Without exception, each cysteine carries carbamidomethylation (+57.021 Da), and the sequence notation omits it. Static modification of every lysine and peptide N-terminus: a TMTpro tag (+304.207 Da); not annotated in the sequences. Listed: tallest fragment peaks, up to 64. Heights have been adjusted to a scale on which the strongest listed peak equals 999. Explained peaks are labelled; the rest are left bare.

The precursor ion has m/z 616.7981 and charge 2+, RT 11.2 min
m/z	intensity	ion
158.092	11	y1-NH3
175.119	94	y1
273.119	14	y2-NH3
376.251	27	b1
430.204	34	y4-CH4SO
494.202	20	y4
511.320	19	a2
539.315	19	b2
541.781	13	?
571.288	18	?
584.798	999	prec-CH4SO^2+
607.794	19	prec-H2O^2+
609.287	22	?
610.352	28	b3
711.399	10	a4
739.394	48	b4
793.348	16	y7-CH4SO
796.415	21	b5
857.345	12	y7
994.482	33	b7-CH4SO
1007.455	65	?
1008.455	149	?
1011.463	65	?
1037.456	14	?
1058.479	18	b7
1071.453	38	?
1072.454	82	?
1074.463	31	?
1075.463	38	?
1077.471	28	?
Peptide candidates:
1) AYAEGM[Oxidation]N[Deamidated]R (99%)
Mods: oxidation on M6 and deamidation on N7 | Formula: C45[13C]7H82N12[15N]2O18S | Monoisotopic mass: 1231.5828 Da | Cleavages seen: 6 of 7 | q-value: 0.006 | Protein: Citrate synthase, mitochondrial (Cs, Q9CZU6) | Protein's organism: Mus musculus | Measured neutral mass: 1231.582 Da | Stretches of unproven order: M6-N7

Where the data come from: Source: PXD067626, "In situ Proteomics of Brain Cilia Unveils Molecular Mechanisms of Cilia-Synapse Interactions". Species sampled: Mus musculus. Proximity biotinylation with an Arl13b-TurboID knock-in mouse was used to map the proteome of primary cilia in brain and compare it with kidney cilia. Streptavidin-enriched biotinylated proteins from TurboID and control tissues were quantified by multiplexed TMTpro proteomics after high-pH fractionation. enzyme=trypsin. For these spectra the fragmentation method was HCD.